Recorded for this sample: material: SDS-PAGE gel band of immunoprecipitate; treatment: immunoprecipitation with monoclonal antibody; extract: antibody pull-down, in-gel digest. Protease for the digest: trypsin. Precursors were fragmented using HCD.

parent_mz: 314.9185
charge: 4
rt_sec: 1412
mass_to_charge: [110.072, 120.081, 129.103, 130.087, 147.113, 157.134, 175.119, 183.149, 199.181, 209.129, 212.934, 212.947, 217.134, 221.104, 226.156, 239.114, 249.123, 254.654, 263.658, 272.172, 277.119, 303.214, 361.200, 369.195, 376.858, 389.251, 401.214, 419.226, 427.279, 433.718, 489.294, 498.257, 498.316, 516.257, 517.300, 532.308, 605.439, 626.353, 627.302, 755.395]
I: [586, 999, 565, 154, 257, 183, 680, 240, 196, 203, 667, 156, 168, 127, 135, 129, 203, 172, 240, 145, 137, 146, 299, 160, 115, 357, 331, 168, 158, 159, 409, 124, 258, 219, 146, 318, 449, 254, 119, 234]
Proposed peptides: {"KPFEEHWRK": "99%"}
Molecular formula: C59H85N17O14; Calculated mass: 1255.6462 Da; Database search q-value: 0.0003; Order not shown by the fragments: F3-E4
Matched peaks: imm F at 120.081, imm H at 110.072, y1-H2O at 129.103, y3 at 489.294, y1 at 147.113, y4 at 626.353, y5 at 755.395, y7^2+ at 516.257, b2-NH3 at 209.129, y5-H2O^2+ at 369.195, y6-H2O^2+ at 433.718, y1-NH3 at 130.087, y2 at 303.214, b2 at 226.156, y8^3+ at 376.858